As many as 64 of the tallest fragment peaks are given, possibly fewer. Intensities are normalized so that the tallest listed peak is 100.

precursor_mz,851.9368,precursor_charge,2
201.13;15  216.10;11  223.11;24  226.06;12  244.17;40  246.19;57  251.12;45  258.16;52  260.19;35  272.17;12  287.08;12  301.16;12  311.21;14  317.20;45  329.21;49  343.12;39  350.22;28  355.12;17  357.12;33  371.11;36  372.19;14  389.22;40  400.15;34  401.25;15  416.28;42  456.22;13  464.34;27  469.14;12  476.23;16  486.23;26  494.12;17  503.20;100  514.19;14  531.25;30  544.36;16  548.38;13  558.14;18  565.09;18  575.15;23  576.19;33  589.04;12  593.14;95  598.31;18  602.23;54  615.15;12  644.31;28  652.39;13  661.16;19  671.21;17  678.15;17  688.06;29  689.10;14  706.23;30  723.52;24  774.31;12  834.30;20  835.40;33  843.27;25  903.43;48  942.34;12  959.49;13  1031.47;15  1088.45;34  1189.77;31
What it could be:
#1 GAEAANTGKGSLDDVAVK (confident)
PTMs: none; Theoretical neutral mass: 1701.8533 Da; Precursor error: +3.3 ppm; Bonds covered: 11 of 17; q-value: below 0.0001; Neutral mass: 1701.859 Da
Annotated peaks: {"y2": 246.19, "b3": 258.16, "a4": 301.16, "b4-H2O": 311.21, "y3": 317.20, "b4": 329.21, "b5": 400.15, "y4": 416.28, "a6": 486.23, "b6": 514.19, "y5": 531.25, "b7-NH3": 598.31, "b7": 615.15, "a8": 644.31, "y13²⁺": 652.39, "y14²⁺": 688.06, "y15²⁺": 723.52, "y9": 903.43, "y10": 1031.47, "y11": 1088.45, "y12": 1189.77}

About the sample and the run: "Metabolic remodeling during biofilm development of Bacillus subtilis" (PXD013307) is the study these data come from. The specimen is from Bacillus subtilis subsp. subtilis NCIB 3610 = ATCC 6051 = DSM 10. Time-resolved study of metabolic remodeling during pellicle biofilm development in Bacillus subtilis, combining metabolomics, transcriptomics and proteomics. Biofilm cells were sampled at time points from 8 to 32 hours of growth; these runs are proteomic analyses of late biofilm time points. Conditions of this sample: strain: NCIB 3610; material: pellicle biofilm cells; time: 28 h. Proteins were cut into peptides with trypsin. Fragmentation by HCD. Low-resolution MS/MS; allow 0.5 m/z on fragment masses.